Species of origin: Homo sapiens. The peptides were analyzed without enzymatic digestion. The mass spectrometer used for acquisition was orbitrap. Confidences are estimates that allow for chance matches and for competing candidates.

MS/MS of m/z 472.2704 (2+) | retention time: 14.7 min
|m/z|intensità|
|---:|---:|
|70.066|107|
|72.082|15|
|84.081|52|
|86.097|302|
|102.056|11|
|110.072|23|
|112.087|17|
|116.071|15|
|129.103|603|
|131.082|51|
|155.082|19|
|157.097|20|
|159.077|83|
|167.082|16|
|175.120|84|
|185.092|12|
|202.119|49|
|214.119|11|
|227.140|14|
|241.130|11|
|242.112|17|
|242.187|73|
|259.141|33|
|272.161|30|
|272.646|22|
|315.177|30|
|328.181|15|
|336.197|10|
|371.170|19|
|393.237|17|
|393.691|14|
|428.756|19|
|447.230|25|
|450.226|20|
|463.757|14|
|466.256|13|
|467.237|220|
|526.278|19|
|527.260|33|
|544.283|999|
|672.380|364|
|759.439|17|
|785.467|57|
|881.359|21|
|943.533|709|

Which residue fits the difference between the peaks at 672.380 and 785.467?
Observed difference: 113.087. Matching residue: leucine or isoleucine (L/I). Residue mass: 113.084.

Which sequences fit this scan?
SAIKPSGQR (high, 99%)

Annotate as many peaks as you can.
[(544.283, "y5+"), (943.533, "parent+"), (672.380, "y6+"), (86.097, "imm. L/I"), (70.066, "imm. P"), (175.120, "y1+"), (159.077, "b2+"), (242.187, "int IK"), (785.467, "y7+"), (84.081, "imm. K-NH3"), (131.082, "a2+"), (527.260, "y5-NH3+"), (272.161, "b3+"), (447.230, "y4+"), (272.646, "y5++"), (157.097, "int PS-CO"), (526.278, "y5-H2O+"), (428.756, "y8++"), (393.237, "y7++"), (112.087, "imm. R-NH3"), (242.112, "int PSG"), (167.082, "int PS-H2O"), (328.181, "y6-NH3++"), (463.757, "parent-NH3++"), (185.092, "int PS")]

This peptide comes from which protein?
SH3 domain-binding protein 4 (SH3BP4, Q9P0V3), residues 615 to 623.

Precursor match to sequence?
With a calculated m/z of 472.2696, the error comes to +1.7 ppm.

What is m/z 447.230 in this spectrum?
m/z 447.230: y4+, the last 4 residues (SGQR), charge 1+.

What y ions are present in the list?
y1, y4, y5, y6, y7 and y8.